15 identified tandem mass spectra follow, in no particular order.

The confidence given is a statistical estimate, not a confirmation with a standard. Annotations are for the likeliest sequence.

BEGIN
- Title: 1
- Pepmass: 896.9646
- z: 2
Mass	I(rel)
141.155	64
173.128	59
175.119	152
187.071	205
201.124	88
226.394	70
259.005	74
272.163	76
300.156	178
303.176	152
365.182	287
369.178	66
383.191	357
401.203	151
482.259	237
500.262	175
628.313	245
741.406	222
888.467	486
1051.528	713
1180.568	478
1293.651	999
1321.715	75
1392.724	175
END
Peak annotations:
internal TV-CO 173.128
y1+ 175.119
b2+ 187.071
internal TV 201.124
a3+ 272.163
b3+ 300.156
y3+ 303.176
b4-H2O+ 383.191
b4+ 401.203
b5-H2O+ 482.259
b5+ 500.262
y6+ 628.313
y7+ 741.406
y8+ 888.467
y9+ 1051.528
y10+ 1180.568
y11+ 1293.651
y12+ 1392.724
What it could be:
* EGLTVLEYFISTHGAR, secure, 99%
Matched intensity: 89%
From protein: DNA-directed RNA polymerase subunit beta' (rpoC, P37871)
Residues: 769-784
Neutral mass: 1791.915 Da
Order not shown by the fragments: E1-G2, S11-H13, G14-A15

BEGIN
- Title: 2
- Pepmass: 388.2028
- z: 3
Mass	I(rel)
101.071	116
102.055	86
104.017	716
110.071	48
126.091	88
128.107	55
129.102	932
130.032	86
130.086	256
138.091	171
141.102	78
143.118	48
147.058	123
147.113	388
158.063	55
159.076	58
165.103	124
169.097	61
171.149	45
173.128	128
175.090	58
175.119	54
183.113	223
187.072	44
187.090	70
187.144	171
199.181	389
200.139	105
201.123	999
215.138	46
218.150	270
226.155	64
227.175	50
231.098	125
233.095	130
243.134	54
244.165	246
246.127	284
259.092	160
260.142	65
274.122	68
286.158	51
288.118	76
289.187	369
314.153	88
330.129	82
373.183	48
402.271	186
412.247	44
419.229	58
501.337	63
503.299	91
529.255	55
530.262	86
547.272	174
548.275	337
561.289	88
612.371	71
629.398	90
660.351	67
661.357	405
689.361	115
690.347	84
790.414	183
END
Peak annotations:
E immonium 102.055
y1-H2O+ 129.102
y1-NH3+ 130.086
a1+ 147.058
y1+ 147.113
y2-H2O+ 226.155
y2+ 244.165
a2+ 246.127
b2+ 274.122
b3+ 373.183
y4+ 503.299
y6+ 689.361
y7+ 790.414
What it could be:
* C[+71.0371]VVTGEMKPK, probable, 90%
From protein: Uncharacterized protein YlxR (ylxR, P32728)
Residues: 12-21
Neutral mass: 1161.587 Da

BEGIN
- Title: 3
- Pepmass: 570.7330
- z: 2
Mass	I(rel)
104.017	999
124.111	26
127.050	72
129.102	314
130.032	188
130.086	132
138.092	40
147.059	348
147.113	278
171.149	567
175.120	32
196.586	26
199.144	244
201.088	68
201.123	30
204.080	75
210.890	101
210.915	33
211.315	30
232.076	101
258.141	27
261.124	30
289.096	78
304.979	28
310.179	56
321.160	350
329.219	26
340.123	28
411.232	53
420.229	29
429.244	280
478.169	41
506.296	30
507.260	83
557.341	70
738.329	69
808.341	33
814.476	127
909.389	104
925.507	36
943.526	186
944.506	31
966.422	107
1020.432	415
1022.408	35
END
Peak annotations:
y1-H2O+ 129.102
y1-NH3+ 130.086
a1+ 147.059
y1+ 147.113
a2+ 204.080
b2+ 232.076
b3+ 289.096
y2+ 321.160
y3+ 420.229
y4+ 507.260
y6+ 738.329
y8+ 909.389
y9+ 966.422
What it could be:
* C[+71.0371]GGNGC[+71.0371]SVC[+71.0371]K, probable, 90%
From protein: Phenylalanine--tRNA ligase alpha subunit (pheS, P17921)
Residues: 268-277
Neutral mass: 1139.451 Da

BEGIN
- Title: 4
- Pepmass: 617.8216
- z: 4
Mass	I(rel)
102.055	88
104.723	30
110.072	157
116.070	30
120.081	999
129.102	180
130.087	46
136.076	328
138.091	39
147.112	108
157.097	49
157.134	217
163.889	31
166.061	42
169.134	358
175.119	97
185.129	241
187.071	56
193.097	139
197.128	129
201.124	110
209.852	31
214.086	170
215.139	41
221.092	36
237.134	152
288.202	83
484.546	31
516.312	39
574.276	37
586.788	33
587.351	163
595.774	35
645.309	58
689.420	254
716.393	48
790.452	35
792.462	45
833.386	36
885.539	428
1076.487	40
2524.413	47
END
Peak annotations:
E immonium 102.055
H immonium 110.072
F immonium 120.081
y1-H2O+ 129.102
y1-NH3+ 130.087
y1+ 147.112
internal VG 157.097
internal LA-CO 157.134
internal PV-CO 169.134
internal LA 185.129
internal PV 197.128
y4-NH3++ 201.124
internal TL 215.139
b2+ 237.134
b11++ 595.774
b12++ 645.309
y7+ 689.420
y9+ 885.539
What it could be:
* VHTPHGSFETPVFM(+15.99)PVGTLATVK, probable, 90%
Matched intensity: 69%
From protein: Queuine tRNA-ribosyltransferase (tgt, O32053)
Residues: 24-46
Neutral mass: 2467.257 Da
Order not shown by the fragments: V1-H2, T3-P11, F13-M14, P15-V16, G17-V22

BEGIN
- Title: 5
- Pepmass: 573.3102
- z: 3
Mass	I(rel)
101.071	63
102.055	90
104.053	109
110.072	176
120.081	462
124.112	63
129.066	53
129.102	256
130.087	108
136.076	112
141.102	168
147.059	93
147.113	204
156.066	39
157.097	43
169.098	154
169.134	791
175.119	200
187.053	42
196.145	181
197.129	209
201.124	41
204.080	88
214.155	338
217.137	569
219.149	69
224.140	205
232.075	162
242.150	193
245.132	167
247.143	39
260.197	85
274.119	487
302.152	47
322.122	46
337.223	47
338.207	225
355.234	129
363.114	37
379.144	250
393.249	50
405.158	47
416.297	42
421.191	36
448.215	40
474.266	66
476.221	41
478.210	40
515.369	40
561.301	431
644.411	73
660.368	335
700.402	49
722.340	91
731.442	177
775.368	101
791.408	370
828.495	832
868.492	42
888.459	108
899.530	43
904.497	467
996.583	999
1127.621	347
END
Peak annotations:
E immonium 102.055
M immonium 104.053
F immonium 120.081
y1-H2O+ 129.102
y1-NH3+ 130.087
y1+ 147.113
a2+ 217.137
b2+ 245.132
b3+ 302.152
internal MGC[+71.0371] 363.114
internal GC[+71.0371]F 379.144
y3+ 416.297
internal C[+71.0371]FV 421.191
internal GC[+71.0371]FV 478.210
y4+ 515.369
y5+ 644.411
b6+ 722.340
y6+ 731.442
y7+ 828.495
y8+ 899.530
y9+ 996.583
What it could be:
* LMGC[+71.0371]FVPAPSEVIRK, probable, 90%
From protein: Galactose-1-phosphate uridylyltransferase (galT, P39575)
Residues: 87-101
Neutral mass: 1716.909 Da

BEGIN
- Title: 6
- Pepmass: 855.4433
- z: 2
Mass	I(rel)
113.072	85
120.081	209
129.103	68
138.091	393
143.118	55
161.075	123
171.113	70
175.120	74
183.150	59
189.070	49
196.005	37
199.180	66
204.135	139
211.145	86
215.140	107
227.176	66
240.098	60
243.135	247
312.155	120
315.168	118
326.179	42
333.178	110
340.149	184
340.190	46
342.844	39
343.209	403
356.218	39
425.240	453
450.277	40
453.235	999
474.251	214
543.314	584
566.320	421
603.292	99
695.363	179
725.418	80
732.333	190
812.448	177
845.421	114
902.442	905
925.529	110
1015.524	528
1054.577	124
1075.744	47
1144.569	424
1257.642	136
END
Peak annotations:
internal IG-CO 143.118
internal IG 171.113
y1+ 175.120
internal LL-CO 199.180
internal LE-CO 215.140
internal LL 227.176
internal LE 243.135
a3+ 312.155
y3-NH3+ 326.179
b3+ 340.149
y3+ 343.209
internal LLE 356.218
a4+ 425.240
b4+ 453.235
y4+ 474.251
b5+ 566.320
y5+ 603.292
b6+ 695.363
y6+ 732.333
y7+ 845.421
y8+ 902.442
y9+ 1015.524
y10+ 1144.569
y11+ 1257.642
What it could be:
* (-17.03)-QDLLLEIGLEEMPAR, secure, 99%
Matched intensity: 69%
From protein: Glycine--tRNA ligase beta subunit (glyS, P54381)
Residues: 4-18
Neutral mass: 1708.872 Da
Order not shown by the fragments: Q1-L3, P13-A14

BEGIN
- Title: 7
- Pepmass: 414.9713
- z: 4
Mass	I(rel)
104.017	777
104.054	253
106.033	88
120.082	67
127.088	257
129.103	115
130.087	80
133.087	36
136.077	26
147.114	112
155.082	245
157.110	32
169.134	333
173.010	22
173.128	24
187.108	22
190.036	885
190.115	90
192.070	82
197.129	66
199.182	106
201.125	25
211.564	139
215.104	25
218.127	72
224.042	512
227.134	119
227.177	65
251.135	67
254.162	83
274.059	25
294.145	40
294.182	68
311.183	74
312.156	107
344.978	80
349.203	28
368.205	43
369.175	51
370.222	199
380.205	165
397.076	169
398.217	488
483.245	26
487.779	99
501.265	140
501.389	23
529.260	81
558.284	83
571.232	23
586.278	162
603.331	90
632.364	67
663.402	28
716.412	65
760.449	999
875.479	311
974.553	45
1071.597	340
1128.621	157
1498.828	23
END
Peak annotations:
M immonium 104.054
F immonium 120.082
internal PG-CO 127.088
y1-H2O+ 129.103
y1-NH3+ 130.087
y1+ 147.114
internal PG 155.082
internal VD-CO 187.108
y3++ 197.129
internal VD 215.104
b2+ 254.162
y2+ 294.182
b3+ 311.183
internal PVD 312.156
internal PNR 368.205
internal GPVD 369.175
a4+ 370.222
b4-H2O+ 380.205
b4+ 398.217
y8++ 487.779
a5+ 501.265
b5+ 529.260
a6+ 558.284
b6+ 586.278
y5+ 663.402
y6+ 760.449
y7+ 875.479
y8+ 974.553
y9+ 1071.597
y10+ 1128.621
What it could be:
* RPGSMGPVDPNRVFK, secure, 99%
Matched intensity: 54%
From protein: Large ribosomal subunit protein uL3 (rplC, P42920)
Residues: 142-156
Neutral mass: 1655.856 Da
Order not shown by the fragments: R1-P2, N11-R12

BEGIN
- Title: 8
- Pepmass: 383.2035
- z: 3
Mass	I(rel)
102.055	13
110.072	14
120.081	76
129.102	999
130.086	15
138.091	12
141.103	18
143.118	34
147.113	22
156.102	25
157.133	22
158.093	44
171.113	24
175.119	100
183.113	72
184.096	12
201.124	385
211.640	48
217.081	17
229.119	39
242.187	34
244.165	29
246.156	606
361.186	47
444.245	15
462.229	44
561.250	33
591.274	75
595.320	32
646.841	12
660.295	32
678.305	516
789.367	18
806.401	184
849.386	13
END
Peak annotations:
E immonium 102.055
y1-NH3+ 158.093
y1+ 175.119
a2+ 201.124
internal SE 217.081
b2+ 229.119
internal IK 242.187
y2+ 246.156
y3+ 361.186
internal DIKS 444.245
y4+ 462.229
y5+ 591.274
y6-H2O+ 660.295
y6+ 678.305
y7-NH3+ 789.367
y7+ 806.401
What it could be:
* IDIKSETDAR, secure, 99%
Matched intensity: 59%
From protein: Transcription termination/antitermination protein NusA (nusA, P32727)
Residues: 335-344
Neutral mass: 1146.589 Da
Order not shown by the fragments: I1-D2

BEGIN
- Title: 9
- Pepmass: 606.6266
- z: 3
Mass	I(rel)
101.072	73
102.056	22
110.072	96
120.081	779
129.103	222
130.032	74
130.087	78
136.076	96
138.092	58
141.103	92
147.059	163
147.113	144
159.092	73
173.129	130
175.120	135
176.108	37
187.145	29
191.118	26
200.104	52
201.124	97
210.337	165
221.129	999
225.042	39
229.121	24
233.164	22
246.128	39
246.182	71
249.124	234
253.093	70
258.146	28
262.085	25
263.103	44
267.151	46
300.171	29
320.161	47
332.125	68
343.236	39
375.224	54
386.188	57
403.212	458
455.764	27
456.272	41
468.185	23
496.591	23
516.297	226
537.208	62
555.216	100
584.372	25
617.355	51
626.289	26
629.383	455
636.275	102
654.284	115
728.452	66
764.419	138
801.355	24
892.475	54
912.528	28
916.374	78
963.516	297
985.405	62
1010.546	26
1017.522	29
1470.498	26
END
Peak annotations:
H immonium 110.072
F immonium 120.081
y1+ 175.120
b2+ 253.093
internal ASV 258.146
internal FD 263.103
y3-NH3+ 386.188
y3+ 403.212
b5+ 468.185
y4+ 516.297
b6-H2O+ 537.208
b6+ 555.216
a7+ 626.289
y5+ 629.383
b7-H2O+ 636.275
b7+ 654.284
y6+ 728.452
b8+ 801.355
b9+ 916.374
y8+ 1017.522
What it could be:
* HDSGASVFDC[+71.0371]VLIPMR, probable, 90%
From protein: Phosphoserine phosphatase RsbP (rsbP, O07014)
Residues: 95-110
Neutral mass: 1816.858 Da

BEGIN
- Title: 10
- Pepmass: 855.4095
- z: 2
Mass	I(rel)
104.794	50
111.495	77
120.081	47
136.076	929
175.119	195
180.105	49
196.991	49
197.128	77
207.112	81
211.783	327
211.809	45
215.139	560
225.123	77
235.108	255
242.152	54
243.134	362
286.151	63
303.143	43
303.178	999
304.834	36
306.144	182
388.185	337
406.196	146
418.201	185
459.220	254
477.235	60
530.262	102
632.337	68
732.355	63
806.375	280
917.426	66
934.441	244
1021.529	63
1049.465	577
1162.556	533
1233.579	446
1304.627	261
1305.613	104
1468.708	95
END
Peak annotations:
Y immonium 136.076
y1+ 175.119
internal YA-CO 207.112
a2+ 215.139
b2-H2O+ 225.123
internal YA 235.108
b2+ 243.134
y2-NH3+ 286.151
y2+ 303.178
internal YAA 306.144
b3-H2O+ 388.185
b3+ 406.196
y3+ 418.201
b4-H2O+ 459.220
b4+ 477.235
b5-H2O+ 530.262
y5+ 632.337
y6+ 806.375
y7-NH3+ 917.426
y7+ 934.441
y8+ 1049.465
y9+ 1162.556
y10+ 1233.579
y11+ 1304.627
What it could be:
* EIYAALDQC[+71.0371]TIDQR, probable, 90%
From protein: ECF RNA polymerase sigma factor SigX (sigX, P35165)
Residues: 110-123
Neutral mass: 1708.804 Da

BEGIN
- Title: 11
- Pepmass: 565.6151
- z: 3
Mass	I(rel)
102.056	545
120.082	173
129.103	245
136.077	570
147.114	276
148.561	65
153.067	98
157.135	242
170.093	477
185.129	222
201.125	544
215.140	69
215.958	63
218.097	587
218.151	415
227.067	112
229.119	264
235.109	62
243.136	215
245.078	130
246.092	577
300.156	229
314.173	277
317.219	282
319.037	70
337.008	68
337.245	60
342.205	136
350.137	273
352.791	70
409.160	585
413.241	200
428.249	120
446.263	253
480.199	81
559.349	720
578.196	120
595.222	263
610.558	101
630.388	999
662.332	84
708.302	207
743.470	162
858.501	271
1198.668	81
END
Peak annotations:
E immonium 102.056
y1-H2O+ 129.103
Y immonium 136.077
y1+ 147.114
internal LA-CO 157.135
internal LA 185.129
y2-NH3+ 201.125
internal IE-CO 215.140
a2+ 218.097
y2+ 218.151
internal ED-H2O 227.067
internal DI 229.119
internal YA 235.109
internal IE 243.136
internal ED 245.078
b2+ 246.092
internal ADI 300.156
internal ALE 314.173
y3+ 317.219
internal LEV 342.205
internal YAD 350.137
b3+ 409.160
internal DLAL 413.241
y4-H2O+ 428.249
y4+ 446.263
b4+ 480.199
y5+ 559.349
b5-NH3+ 578.196
b5+ 595.222
y6+ 630.388
b6+ 708.302
y7+ 743.470
y8+ 858.501
What it could be:
* NMYADIEDLALEVAK, secure, 99%
Matched intensity: 88%
From protein: Regulatory protein RapC (rapC, P94415)
Residues: 332-346
Neutral mass: 1693.823 Da
Order not shown by the fragments: N1-M2

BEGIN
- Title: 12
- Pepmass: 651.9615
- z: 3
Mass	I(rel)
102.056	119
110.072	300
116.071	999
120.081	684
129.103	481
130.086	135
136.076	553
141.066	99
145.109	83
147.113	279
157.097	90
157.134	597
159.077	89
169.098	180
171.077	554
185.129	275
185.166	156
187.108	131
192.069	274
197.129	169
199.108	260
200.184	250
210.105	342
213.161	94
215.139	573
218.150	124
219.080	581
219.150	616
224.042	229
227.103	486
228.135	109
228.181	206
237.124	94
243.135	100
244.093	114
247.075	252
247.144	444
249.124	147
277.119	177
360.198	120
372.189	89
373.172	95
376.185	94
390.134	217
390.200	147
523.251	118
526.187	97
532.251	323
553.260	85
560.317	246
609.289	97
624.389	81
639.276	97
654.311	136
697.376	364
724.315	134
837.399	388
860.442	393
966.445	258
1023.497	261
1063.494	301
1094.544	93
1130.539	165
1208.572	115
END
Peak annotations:
E immonium 102.056
H immonium 110.072
Y immonium 136.076
a2+ 219.080
b2+ 247.075
y3+ 360.198
y5+ 560.317
y6+ 697.376
y7+ 860.442
y8+ 1023.497
y9+ 1094.544
y10+ 1208.572
What it could be:
* DMEAGLENAYYHSIANR, secure, 99%
Matched intensity: 21%
From protein: UDP-N-acetylmuramoyl-L-alanyl-D-glutamate--2,6-diaminopimelate ligase (murE, A0A0D1L2G2)
Residues: 421-437
Neutral mass: 1952.863 Da
Order not shown by the fragments: D1-M2, E3-E7, S13-I14, A15-R17

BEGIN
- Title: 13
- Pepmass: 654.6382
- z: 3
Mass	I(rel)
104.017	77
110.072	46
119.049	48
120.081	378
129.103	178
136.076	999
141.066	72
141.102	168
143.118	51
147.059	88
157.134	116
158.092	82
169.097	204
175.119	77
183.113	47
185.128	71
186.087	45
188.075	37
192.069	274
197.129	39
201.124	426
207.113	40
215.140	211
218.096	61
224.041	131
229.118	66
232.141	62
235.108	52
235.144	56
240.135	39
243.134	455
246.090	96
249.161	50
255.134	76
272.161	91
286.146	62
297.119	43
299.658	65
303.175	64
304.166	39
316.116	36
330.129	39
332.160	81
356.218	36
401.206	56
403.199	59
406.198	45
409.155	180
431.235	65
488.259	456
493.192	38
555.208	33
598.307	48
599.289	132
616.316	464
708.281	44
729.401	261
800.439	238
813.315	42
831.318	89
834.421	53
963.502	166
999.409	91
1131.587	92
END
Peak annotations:
F immonium 120.081
Y immonium 136.076
internal PA-CO 141.102
a1+ 147.059
internal AI-CO 157.134
y1-NH3+ 158.092
internal PA 169.097
y1+ 175.119
internal AI 185.128
internal QG 186.087
internal AY-CO 207.113
a2+ 218.096
y2+ 232.141
internal AY 235.108
b2+ 246.090
y3+ 303.175
internal PAY 332.160
internal PAYA 403.199
b3+ 409.155
y4+ 431.235
y5+ 488.259
y6-NH3+ 599.289
y6+ 616.316
y7+ 729.401
y8+ 800.439
b6+ 831.318
y9+ 963.502
b8+ 999.409
y11+ 1131.587
What it could be:
* C[+71.0371]AYC[+71.0371]TFPAYAIQGQAGR, probable, 90%
From protein: Oxygen-independent coproporphyrinogen-III oxidase-like protein HemZ (hemZ, Q796V8)
Residues: 184-200
Neutral mass: 1960.893 Da

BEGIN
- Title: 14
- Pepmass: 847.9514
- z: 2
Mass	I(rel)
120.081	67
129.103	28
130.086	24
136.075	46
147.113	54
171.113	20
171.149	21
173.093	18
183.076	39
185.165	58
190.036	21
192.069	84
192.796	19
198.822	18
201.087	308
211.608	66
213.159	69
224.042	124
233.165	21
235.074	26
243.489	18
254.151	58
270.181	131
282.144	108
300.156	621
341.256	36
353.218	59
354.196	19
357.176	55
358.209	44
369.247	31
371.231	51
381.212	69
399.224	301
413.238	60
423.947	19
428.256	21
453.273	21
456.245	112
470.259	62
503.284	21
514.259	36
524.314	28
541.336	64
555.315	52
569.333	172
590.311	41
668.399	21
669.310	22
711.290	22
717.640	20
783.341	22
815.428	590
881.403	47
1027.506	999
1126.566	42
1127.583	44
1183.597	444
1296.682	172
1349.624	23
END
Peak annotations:
y1-H2O+ 129.103
y1-NH3+ 130.086
y1+ 147.113
internal AV 171.113
a2+ 173.093
b2-H2O+ 183.076
internal VI-CO 185.165
b2+ 201.087
internal VI 213.159
internal GVP 254.151
internal AVV 270.181
b3-H2O+ 282.144
b3+ 300.156
internal GEAV 357.176
a4+ 371.231
b4-H2O+ 381.212
b4+ 399.224
y4-H2O+ 428.256
y5+ 503.284
y10++ 514.259
a6+ 541.336
b6+ 569.333
y6+ 590.311
b7+ 668.399
y8+ 815.428
y10+ 1027.506
y11+ 1126.566
y12+ 1183.597
y13+ 1296.682
What it could be:
* EAVVIGVPDPQSGEAVK, secure, 99%
Matched intensity: 78%
From protein: Long-chain-fatty-acid--CoA ligase (lcfB, O07610)
Residues: 440-456
Neutral mass: 1693.888 Da
Order not shown by the fragments: E1-A2, P8-D9, P10-Q11, G13-V16

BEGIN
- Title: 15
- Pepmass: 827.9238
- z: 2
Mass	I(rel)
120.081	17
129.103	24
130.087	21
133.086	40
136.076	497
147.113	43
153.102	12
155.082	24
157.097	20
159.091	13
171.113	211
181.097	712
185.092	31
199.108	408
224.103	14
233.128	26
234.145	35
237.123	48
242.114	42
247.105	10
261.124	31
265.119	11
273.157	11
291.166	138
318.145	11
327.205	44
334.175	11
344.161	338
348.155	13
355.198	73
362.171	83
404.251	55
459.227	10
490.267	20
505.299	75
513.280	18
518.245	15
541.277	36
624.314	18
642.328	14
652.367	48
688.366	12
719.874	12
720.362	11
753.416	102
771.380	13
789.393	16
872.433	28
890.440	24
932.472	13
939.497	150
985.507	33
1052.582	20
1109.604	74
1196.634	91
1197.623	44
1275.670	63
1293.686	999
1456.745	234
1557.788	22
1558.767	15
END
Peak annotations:
F immonium 120.081
y1-H2O+ 129.103
y1-NH3+ 130.087
y1+ 147.113
b2-CH4SO+ 185.092
a3+ 334.175
b3-H2O+ 344.161
b3+ 362.171
b4+ 459.227
y9+ 1109.604
y10+ 1196.634
y11-H2O+ 1275.670
y11+ 1293.686
What it could be:
* M(+15.99)TIPSPNMLFFRGK, probable, 90%
Matched intensity: 34%
From protein: Uncharacterized protein YxjG (yxjG, P42318)
Residues: 147-160
Neutral mass: 1653.833 Da
Order not shown by the fragments: M1-I3, P6-G13

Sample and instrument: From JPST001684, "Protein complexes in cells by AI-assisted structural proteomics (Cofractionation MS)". Biological source: Bacillus subtilis subsp. subtilis str. 168. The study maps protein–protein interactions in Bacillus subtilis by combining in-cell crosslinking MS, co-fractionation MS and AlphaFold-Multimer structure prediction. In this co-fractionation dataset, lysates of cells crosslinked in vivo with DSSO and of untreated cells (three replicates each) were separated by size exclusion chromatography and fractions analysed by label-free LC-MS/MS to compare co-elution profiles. The protease used was trypsin. Acquired on Q Exactive.